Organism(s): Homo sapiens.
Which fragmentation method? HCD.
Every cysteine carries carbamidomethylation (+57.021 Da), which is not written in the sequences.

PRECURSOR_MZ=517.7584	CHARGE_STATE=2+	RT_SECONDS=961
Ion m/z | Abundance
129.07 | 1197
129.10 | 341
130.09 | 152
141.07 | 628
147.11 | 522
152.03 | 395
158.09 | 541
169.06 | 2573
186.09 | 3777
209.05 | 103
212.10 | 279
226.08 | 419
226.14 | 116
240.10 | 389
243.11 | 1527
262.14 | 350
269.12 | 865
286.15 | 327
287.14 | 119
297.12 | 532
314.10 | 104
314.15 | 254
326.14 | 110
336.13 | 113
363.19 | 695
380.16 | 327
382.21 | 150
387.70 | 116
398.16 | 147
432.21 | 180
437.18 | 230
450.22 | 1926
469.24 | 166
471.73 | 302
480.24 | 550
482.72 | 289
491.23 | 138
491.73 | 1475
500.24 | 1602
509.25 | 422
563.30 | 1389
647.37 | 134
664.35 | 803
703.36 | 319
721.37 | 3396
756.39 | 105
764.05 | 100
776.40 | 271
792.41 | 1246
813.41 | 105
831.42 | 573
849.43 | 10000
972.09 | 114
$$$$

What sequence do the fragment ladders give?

The uncharged mass of the precursor at m/z 517.7584 (2+) is 1033.502 Da.

y series, reading in from the C-terminus, initial value water plus a proton (19.018):
y1 147.11: +128.09 = K
y2 262.14: +115.03 = D
y3 363.19: +101.05 = T
y4 450.22: +87.03 = S
y5 563.30: +113.08 = L/I
y6 664.35: +101.05 = T
y7 721.37: +57.02 = G
y8 792.41: +71.04 = A
y9 849.43: +57.02 = G
Step from the last y ion to MH+: 185.08 = tentatively A + N, or G + Q, order unknown

b-ion ladder, read starting at the N-terminus, from a single proton (1.007):
b2 186.09: +185.08 = tentatively A + N, or G + Q, order unknown
b3 243.11: +57.02 = G
b4 314.15: +71.04 = A

That gives (185.08 Da)GAGTLSTDK; these steps do not settle the rest. L stands for leucine or isoleucine, which have the same mass.

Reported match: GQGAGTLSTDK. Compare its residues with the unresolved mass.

GQ weighs 185.080, for the gap of 185.08.
Its calculated mass is 1033.504 Da, and the precursor gives 1033.502.

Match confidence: 99%
Fragment assignments:
m/z 129.07: GA internal
m/z 129.10: y1-H2O
m/z 130.09: y1-NH3
m/z 147.11: y1
m/z 158.09: a2
m/z 169.06: b2-NH3
m/z 186.09: b2
m/z 226.08: b3-NH3
m/z 243.11: b3
m/z 262.14: y2
m/z 286.15: a4
m/z 297.12: b4-NH3
m/z 314.15: b4
m/z 363.19: y3
m/z 387.70: y8-H2O++
m/z 432.21: y4-H2O
m/z 450.22: y4
m/z 480.24: y10-H2O++
m/z 509.25: prec-NH3++
m/z 563.30: y5
m/z 664.35: y6
m/z 703.36: y7-H2O
m/z 721.37: y7
m/z 792.41: y8
m/z 831.42: y9-H2O
m/z 849.43: y9